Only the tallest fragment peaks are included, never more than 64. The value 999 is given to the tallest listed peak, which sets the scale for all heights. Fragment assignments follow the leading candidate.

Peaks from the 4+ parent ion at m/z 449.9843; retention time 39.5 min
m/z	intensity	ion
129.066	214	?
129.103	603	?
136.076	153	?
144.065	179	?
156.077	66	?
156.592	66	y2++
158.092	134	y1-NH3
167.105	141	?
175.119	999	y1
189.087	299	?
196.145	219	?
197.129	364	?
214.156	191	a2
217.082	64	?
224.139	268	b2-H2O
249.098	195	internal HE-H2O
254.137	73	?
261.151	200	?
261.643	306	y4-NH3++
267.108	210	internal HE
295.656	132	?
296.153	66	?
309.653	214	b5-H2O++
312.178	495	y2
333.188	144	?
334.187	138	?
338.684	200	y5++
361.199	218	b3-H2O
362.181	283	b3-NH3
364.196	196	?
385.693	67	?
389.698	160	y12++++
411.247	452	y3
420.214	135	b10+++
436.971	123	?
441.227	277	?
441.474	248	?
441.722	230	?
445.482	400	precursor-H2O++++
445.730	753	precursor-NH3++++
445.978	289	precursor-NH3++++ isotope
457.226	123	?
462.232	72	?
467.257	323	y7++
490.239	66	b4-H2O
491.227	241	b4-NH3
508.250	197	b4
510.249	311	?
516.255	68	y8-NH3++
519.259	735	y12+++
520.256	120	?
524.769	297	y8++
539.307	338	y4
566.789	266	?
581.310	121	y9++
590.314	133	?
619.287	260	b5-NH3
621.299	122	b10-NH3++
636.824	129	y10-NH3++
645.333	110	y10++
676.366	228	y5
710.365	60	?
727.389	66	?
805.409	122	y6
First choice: QIHEQLDKEHQVHR (0.99)
Modifications: none | Molecular formula: C76H121N27O24 | Theoretical neutral mass: 1795.9078 Da | Explained intensity: 64% | Bonds covered: 11 of 13 | Source protein: Thioredoxin domain-containing protein (TRIADDRAFT_22954, B3RRV0) | Position in protein: 78-91 | Neutral mass: 1795.908 Da | Residues whose order the peaks leave open: Q1-I2, H3-E4

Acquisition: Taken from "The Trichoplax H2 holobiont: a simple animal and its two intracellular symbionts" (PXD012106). Species sampled: Trichoplax sp. H2. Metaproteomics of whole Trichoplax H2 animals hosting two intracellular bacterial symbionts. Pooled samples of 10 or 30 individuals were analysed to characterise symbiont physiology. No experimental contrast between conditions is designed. Sample details: material: whole animals. Digestion was done with trypsin. For these measurements the instrument was Q Exactive and fragmentation was done by HCD.